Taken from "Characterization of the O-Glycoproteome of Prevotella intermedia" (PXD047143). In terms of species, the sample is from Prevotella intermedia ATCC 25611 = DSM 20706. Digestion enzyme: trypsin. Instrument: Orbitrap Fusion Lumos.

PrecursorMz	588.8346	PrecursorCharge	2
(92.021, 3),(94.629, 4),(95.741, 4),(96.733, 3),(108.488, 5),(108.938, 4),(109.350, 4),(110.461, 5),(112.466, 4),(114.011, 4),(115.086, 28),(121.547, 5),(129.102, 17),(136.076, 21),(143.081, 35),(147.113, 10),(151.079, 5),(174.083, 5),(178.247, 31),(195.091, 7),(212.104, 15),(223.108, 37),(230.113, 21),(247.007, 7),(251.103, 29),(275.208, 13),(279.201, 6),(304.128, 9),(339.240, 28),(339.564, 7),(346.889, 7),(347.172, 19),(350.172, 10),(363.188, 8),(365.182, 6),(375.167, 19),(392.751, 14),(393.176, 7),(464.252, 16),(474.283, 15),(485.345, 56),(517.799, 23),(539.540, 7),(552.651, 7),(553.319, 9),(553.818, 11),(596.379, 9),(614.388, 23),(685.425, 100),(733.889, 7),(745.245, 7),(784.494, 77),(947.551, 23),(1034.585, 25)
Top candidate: AASYVAEPIKK (99%)
Precursor error: -0.3 ppm | Intensity explained: 77% | Bond coverage: 9 of 10 | Taxon: Prevotella intermedia | Order not fixed by the main ion series: P8-I9
Fragment ions: 115.086 [a_2]; 129.102 [y_1-18]; 136.076 [immonium Y]; 143.081 [b_2]; 147.113 [y_1]; 212.104 [b_3-18]; 223.108 [internal-SY-28]; 230.113 [b_3]; 251.103 [internal-SY]; 275.208 [y_2]; 339.240 [internal-PIK]; 350.172 [internal-SYV]; 365.182 [a_4]; 375.167 [b_4-18]; 392.751 [y_7^2]; 393.176 [b_4]; 474.283 [y_8^2]; 485.345 [y_4]; 517.799 [y_9^2]; 553.319 [y_10^2]; 553.818 [y_10^2 13C]; 596.379 [y_5-18]; 614.388 [y_5]; 685.425 [y_6]; 784.494 [y_7]; 947.551 [y_8]; 1034.585 [y_9]